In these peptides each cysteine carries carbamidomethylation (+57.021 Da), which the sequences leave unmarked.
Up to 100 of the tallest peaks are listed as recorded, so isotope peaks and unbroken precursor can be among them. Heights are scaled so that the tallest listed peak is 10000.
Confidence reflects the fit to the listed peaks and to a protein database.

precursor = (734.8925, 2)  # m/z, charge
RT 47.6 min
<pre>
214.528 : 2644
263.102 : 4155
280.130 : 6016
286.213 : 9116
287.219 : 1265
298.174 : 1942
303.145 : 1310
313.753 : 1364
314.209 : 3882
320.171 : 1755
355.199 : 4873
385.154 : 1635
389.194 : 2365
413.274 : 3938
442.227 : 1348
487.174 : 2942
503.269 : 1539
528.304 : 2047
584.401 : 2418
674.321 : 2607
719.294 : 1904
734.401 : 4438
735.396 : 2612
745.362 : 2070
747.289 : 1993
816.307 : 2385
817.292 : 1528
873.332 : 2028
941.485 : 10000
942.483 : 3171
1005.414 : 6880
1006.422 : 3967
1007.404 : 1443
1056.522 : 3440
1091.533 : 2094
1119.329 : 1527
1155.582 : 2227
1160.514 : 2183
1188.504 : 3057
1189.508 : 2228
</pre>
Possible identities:
* K[+72.0211]LVDPVAGSGGPGSR (tentative, 40%)
Identified fragments: 286.213: a2, 287.219: a2 iso1, 314.209: b2, 413.274: b3, 528.304: b4, 674.321: y8, 745.362: y9, 941.485: y11, 942.483: y11 iso1, 1056.522: y12, 1155.582: y13

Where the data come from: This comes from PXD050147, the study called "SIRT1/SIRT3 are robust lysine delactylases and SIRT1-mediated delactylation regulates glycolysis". The sample material stems from Homo sapiens. The study asks whether the sirtuins SIRT1 and SIRT3 remove lysine lactylation (Kla) and which proteins they target. Proteins from wild-type, SIRT1 knockout and SIRT3 knockout HepG2 cells were digested, and lactylated or acetylated peptides were enriched with pan-specific antibodies and quantified. Conditions of this sample: strain: HepG2; material: cells; health: hepatoblastoma; genotype: SIRT1 knockout; extract: lysine lactylation peptide enrichment (pan anti-Kla). Enzyme: trypsin. The mass spectrometer used was Q Exactive HF, with HCD as the fragmentation method.